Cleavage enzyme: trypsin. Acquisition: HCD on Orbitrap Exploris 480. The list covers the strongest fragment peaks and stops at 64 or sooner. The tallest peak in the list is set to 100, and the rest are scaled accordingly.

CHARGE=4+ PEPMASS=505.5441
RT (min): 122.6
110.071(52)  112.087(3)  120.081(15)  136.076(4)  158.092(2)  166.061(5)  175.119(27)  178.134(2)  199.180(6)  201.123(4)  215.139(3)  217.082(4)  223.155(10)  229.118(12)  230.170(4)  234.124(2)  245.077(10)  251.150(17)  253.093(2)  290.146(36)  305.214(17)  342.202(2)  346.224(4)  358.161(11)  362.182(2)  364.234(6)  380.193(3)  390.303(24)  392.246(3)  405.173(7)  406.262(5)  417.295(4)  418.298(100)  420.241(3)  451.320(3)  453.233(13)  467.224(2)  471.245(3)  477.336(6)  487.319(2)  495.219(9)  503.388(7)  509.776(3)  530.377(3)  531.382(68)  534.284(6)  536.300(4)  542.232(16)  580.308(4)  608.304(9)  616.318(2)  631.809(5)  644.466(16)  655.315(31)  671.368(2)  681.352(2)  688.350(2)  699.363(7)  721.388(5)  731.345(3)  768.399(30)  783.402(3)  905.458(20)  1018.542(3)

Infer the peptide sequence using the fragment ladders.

With m/z 505.5441 and charge 4+, the precursor has a neutral mass of 2018.147 Da.

y series from the C-terminal end, starting value H2O + H+ (19.018):
y1 175.119: +156.101 = R
y2 290.146: +115.027 = D
y3 405.173: +115.027 = D
y4 542.232: +137.059 = H
y5 655.315: +113.083 = L/I
y6 768.399: +113.084 = L/I
y7 905.458: +137.059 = H
y8 1018.542: +113.084 = L/I
Going from the last y ion to the whole peptide (MH+): 1000.61 = an unread stretch

b series, read from the N-terminus, beginning at a proton (1.007):
b1 418.298: +417.291 = L/I with the terminal +304.21
b2 531.382: +113.084 = L/I
b3 644.466: +113.084 = L/I

Joining the ladders at b 644.466 and y 1018.542: 357.15 = an unread stretch

The steps fix [TMTpro]-LLL[357.15 Da]LHLLHDDR, where a mass stands for residues that they leave open. Any L could be I.

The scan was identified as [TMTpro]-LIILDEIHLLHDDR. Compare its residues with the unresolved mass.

LDE weighs 357.154, for the gap of 357.15.
Peptide mass: 2018.149 Da (calculated).

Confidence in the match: confident
Fragment assignments: 418.298: b1+; 531.382: b2+; 110.071: immonium H; 290.146: y2+; 655.315: y5+; 768.399: y6+; 175.119: y1+; 390.303: a1+; 905.458: y7+; 305.214: whole tag; 251.150: internal-IH; 644.466: b3+; 542.232: y4+; 453.233: y7++; 229.118: internal-LD; 358.161: internal-LDE; 245.077: internal-DE; 223.155: internal-IH-CO; 495.219: internal-DEIH; 503.388: a2+; 405.173: y3+; 364.234: internal-IHL; 631.809: y10++; 217.082: internal-DE-CO; 201.123: internal-LD-CO; 380.193: internal-EIH; 509.776: y8++; 471.245: internal-ILDE; 112.087: immonium R-NH3; 1018.542: y8+; 253.093: internal-HD; 688.350: y11++; 362.182: internal-EIH-H2O; 158.092: y1-NH3+; 342.202: internal-ILD